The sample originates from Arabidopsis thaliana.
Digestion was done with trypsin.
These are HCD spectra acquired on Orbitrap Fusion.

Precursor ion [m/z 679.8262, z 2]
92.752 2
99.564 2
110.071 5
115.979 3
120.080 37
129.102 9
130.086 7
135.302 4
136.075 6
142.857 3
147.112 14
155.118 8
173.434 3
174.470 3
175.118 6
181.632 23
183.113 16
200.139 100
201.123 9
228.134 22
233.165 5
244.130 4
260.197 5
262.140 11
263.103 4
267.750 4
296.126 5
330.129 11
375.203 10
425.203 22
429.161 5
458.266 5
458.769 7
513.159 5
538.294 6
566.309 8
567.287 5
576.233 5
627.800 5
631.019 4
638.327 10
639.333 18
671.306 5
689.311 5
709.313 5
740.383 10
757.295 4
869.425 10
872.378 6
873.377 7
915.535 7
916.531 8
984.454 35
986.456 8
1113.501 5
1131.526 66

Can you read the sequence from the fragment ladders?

The uncharged mass of the precursor at m/z 679.8262 (2+) is 1357.638 Da.

y ladder, starting at 19.018 for water plus a proton, read from the C-terminus:
y1 147.112: +128.094 = K
y2 262.140: +115.028 = D
y3 425.203: +163.063 = Y
y5 639.333: +214.130 = a mass that would fit L/I + T
y6 740.383: +101.050 = T
y7 869.425: +129.042 = E
y8 984.454: +115.029 = D
y9 1131.526: +147.072 = F
Remainder from the last y ion to MH+: 227.12 = a mass that would fit A + R, or L/I + N, or Q + V

The b series goes from the N-terminus, and its starting value is a proton (1.007):
b2 228.134: +227.127 = a mass that would fit A + R, or L/I + N, or Q + V
b3 375.203: +147.069 = F

That gives [227.127]FDET[214.130]YDK; these steps do not settle the rest.

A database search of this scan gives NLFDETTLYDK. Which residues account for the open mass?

NL weighs 227.127, for the gap of 227.127.
TL weighs 214.132, for the gap of 214.130.
The whole peptide comes to 1357.640 Da, against 1357.638 measured.

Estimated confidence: 99%
What each peak is: {"immonium F": 120.08, "y1-H2O": 129.10, "y1-NH3": 130.09, "immonium Y": 136.08, "y1": 147.11, "a2": 200.14, "b2": 228.13, "y2-H2O": 244.13, "y2": 262.14, "FD internal": 263.10, "b3": 375.20, "y3": 425.20, "y5": 639.33, "y6": 740.38, "y7": 869.43, "y8": 984.45, "y9-H2O": 1113.50, "y9": 1131.53}